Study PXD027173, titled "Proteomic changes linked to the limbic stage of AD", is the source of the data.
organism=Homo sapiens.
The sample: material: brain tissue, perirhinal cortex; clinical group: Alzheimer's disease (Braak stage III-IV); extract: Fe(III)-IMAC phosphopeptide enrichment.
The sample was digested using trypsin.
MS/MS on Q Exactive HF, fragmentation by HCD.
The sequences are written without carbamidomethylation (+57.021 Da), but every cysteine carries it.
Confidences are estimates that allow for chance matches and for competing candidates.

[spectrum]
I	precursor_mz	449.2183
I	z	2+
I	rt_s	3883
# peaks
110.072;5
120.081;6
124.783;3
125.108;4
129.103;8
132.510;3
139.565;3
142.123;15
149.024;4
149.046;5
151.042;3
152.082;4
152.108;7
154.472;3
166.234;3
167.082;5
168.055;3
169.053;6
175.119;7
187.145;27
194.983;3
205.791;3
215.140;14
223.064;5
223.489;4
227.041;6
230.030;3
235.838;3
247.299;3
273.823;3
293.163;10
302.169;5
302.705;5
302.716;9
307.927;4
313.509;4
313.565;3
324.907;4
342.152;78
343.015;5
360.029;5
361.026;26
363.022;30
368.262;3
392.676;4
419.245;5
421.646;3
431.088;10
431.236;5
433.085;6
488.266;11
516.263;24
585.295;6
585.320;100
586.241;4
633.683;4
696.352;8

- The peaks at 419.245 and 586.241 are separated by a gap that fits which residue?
  That is a gap of 166.996, so it matches serine (S) with phosphorylation (residue mass 166.998).

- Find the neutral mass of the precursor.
  Multiplying (m/z − 1.00728) by 2 gives a neutral mass of 896.422 Da.

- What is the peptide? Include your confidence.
  LTPS[Phospho]MLR
Probability: 99%

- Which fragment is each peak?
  [(175.12, "y1 +R"), (419.25, "y3 +ML"), (586.24, "y4 +S[Phospho]"), (342.15, "y5^2 +P"), (392.68, "y6^2 +T"), (215.14, "b2 +LT"), (488.27, "y4-98"), (585.32, "y5-98"), (293.16, "y5-98^2"), (187.15, "a2")]

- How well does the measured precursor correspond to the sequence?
  Taking 449.2168 as the calculated m/z, the error equals +3.3 ppm.

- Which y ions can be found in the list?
  y1, y3, y4, y5 and y6.

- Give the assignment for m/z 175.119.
  For m/z 175.119, the assignment is y1: the last residue (R), charge 1+.

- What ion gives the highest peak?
  The peak at m/z 585.320 comes from y5-98, that is, the last 5 residues (PSMLR), charge 1+ after loss of phosphoric acid.